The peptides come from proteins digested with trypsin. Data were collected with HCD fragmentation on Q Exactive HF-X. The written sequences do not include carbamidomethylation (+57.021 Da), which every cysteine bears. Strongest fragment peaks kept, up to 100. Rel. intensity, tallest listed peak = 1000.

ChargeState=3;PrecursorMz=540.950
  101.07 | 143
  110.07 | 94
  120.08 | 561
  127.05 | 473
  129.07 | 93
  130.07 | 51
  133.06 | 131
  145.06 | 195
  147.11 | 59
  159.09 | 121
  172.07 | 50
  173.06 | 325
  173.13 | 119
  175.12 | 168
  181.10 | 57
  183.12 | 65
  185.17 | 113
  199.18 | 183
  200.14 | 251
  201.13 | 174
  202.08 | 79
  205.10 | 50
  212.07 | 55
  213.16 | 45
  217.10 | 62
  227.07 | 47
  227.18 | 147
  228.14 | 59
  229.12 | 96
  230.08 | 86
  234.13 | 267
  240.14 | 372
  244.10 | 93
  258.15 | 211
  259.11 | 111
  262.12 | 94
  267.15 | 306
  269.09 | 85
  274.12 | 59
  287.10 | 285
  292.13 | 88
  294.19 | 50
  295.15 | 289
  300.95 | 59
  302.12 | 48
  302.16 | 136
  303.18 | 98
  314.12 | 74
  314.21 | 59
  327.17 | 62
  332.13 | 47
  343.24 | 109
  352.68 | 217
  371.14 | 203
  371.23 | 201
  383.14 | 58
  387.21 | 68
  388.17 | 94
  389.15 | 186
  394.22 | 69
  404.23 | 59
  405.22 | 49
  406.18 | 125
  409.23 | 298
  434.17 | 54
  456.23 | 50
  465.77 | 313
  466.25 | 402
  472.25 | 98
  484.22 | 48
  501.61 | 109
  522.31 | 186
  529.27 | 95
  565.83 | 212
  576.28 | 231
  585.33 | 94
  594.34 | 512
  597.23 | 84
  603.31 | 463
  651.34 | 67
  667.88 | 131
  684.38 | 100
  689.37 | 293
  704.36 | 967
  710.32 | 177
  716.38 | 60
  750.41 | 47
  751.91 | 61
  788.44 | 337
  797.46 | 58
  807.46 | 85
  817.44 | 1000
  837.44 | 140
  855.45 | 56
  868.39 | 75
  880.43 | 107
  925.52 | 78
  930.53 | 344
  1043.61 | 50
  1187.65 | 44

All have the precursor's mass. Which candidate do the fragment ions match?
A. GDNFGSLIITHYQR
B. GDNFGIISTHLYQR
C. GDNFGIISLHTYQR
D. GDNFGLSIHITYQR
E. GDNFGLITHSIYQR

Result: A, GDNFGSLIITHYQR. b and y ion matches: 18 for A, 12 for B, 13 for C, 13 for D and 9 for E.

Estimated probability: 99%
Labelled peaks:
| m/z | ion |
|---|---|
| 817.44 | y_6 |
| 704.36 | y_5 |
| 120.08 | imm(F) |
| 594.34 | y_10++ |
| 603.31 | y_4 |
| 466.25 | y_3 |
| 240.14 | GSL-H2O internal |
| 930.53 | y_7 |
| 173.06 | b_2 |
| 465.77 | y_7++ |
| 409.23 | y_6++ |
| 287.10 | b_3 |
| 234.13 | NF-CO internal |
| 352.68 | y_5++ |
| 565.83 | y_9++ |
| 258.15 | GSL internal |
| 371.23 | GSLI internal |
| 145.06 | a_2 |
| 522.31 | y_8++ |
| 199.18 | LI-CO internal |
| 201.13 | SL internal |
| 175.12 | y_1 |
| 227.18 | LI internal |
| 101.07 | imm(Q) |
| 302.16 | y_4++ |
| 667.88 | y_11++ |
| 406.18 | a_4 |
| 173.13 | SL-CO internal |
| 259.11 | a_3 |
| 303.18 | y_2 |
| 262.12 | NF internal |
| 585.33 | y_10-H2O++ |
| 110.07 | imm(H) |
| 292.13 | YQ internal |
| 230.08 | DN internal |
| 269.09 | b_3-H2O |
| 202.08 | DN-CO internal |
| 183.12 | SL-H2O internal |
| 716.38 | y_12-NH3++ |
| 314.21 | SLI internal |
| 434.17 | b_4 |
| 205.10 | FG internal |
| 1043.61 | y_8 |
| 405.22 | FGSL internal |
Likely also present: FFVLGNETR (2+), giving b_2 295.15, b_3 394.22, y_5 576.28, y_6 689.37, y_7 788.44